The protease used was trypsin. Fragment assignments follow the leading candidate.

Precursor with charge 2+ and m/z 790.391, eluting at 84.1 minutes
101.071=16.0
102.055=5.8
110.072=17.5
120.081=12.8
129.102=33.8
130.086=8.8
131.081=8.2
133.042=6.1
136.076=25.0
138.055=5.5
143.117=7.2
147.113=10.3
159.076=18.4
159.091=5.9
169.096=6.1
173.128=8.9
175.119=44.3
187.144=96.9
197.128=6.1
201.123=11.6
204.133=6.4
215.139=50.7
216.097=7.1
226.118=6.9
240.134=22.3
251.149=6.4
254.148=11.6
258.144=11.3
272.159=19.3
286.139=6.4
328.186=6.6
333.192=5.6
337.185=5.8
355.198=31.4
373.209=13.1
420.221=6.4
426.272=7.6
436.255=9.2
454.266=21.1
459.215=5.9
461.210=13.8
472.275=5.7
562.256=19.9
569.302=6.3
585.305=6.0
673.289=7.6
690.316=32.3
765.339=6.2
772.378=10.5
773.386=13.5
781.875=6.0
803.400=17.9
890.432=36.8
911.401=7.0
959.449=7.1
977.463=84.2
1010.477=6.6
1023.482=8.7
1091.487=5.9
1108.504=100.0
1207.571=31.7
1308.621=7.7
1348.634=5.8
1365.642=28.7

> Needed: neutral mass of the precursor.
It is 1578.767 Da, since (m/z − 1.00728) × 2 gives that value.

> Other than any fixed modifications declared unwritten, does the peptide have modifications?
No, none to report.

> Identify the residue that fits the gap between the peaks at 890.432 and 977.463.
gap=87.031; residue=serine (S); residue mass=87.032

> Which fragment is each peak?
y1 +R: 175.119
y4 +GND: 461.210
y5 +T: 562.256
y6 +Q: 690.316
y7 +I: 803.400
y8 +S: 890.432
y9 +S: 977.463
y10 +M: 1108.504
y11 +V: 1207.571
y12 +T: 1308.621
y13 +G: 1365.642
b2 +TL: 215.139
b3 +G: 272.159
b4 +T: 373.209
b5 +V: 472.275
y6-17: 673.289
y9-18: 959.449
y10-17: 1091.487
b2-18: 197.128
b3-18: 254.148
b4-18: 355.198
b5-18: 454.266
b6-18: 585.305
a2: 187.144
precursor-17^2: 781.875
internal GT-28: 131.081
internal GT: 159.076
internal TV-28: 173.128
internal TV: 201.123
internal GTV-18: 240.134
internal GTV: 258.144
imm. Q: 101.071

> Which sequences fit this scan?
TLGTVMSSIQTGNDR
Match confidence: 99%